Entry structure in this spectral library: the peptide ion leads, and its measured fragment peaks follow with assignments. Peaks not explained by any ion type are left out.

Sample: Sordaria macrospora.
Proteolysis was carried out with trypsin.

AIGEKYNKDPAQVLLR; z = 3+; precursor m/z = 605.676
  (136.076 | 3) "immonium Y"
  (141.102 | 5) "PA-CO internal"
  (157.133 | 62) "a2"
  (169.096 | 4) "PA internal"
  (175.119 | 9) "y1"
  (185.128 | 14) "b2"
  (187.071 | 2) "GE internal"
  (242.150 | 13) "b3"
  (288.202 | 4) "y2"
  (297.155 | 6) "PAQ internal"
  (315.168 | 3) "GEK internal"
  (398.755 | 18) "y7^2"
  (401.285 | 11) "y3"
  (478.230 | 5) "GEKY internal"
  (500.355 | 16) "y4"
  (510.262 | 11) "b9^2"
  (521.234 | 4) "YNKD internal"
  (611.389 | 4) "y5-NH3"
  (628.414 | 30) "y5"
  (644.335 | 2) "b6-H2O"
  (649.324 | 3) "b12-H2O^2"
  (658.871 | 4) "y11^2"
  (662.349 | 4) "b6"
  (699.453 | 18) "y6"
  (722.917 | 8) "y12^2"
  (779.478 | 2) "y7-NH3"
  (796.503 | 100) "y7"
  (807.435 | 6) "y14-NH3^2"
  (815.949 | 32) "y14^2"
  (872.483 | 2) "y15^2"
  (911.529 | 18) "y8"
  (1001.509 | 10) "b9-H2O"
  (1019.516 | 11) "b9"
  (1039.627 | 4) "y9"
  (1153.669 | 8) "y10"
  (1316.727 | 5) "y11"
  (1630.891 | 8) "y14"
  (1743.972 | 5) "y15"
Confidence in the match: firm, 99%